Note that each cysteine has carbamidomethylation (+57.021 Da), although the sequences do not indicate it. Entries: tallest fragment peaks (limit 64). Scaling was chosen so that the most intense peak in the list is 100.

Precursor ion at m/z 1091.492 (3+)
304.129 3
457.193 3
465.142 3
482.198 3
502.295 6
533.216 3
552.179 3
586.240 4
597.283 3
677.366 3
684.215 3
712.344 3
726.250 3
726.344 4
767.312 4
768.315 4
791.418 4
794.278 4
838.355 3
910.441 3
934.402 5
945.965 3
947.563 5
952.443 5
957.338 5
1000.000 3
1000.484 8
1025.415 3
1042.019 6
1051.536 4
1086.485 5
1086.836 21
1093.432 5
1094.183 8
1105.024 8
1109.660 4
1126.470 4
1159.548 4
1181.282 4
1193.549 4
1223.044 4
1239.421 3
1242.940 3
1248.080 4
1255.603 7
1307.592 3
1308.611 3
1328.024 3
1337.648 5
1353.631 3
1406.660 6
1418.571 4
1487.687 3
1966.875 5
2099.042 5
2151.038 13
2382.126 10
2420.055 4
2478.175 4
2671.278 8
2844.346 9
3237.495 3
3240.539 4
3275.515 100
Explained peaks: 1406.660 is y(12)+; 1042.019 is y(19)-NH3++; 502.295 is y(4)+; 957.338 is b(8)+; 1193.549 is y(10)+; 791.418 is y(7)+; 794.278 is b(7)+; 1000.000 is y(18)++; 597.283 is y(10)++; 465.142 is b(4)+; 552.179 is b(5)+; 1307.592 is y(11)+
ID: DAMM[+15.9949]SQNYSETPGPEVIVNNQCSTTNLQK
ID confidence: 0.50
Lower-ranked matches: DAM[+15.9949]MSQNYSETPGPEVIVNNQCSTTNLQK, 0.40
Protein match: A-kinase anchor protein 4 (Akap4, Q60662); Neutral mass: 3271.454 Da

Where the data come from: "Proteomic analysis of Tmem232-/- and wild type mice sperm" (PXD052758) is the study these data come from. Taxon: Mus musculus. The sample: material: sperm from caudal epididymis; time: 8 weeks old; multiplexed genotypes: Tmem232 knockout and wild type. Proteins were proteolysed with trypsin. The measurements were made on timsTOF Pro. Fragment peaks have been charge-reduced to 1+ wherever their charge could be determined.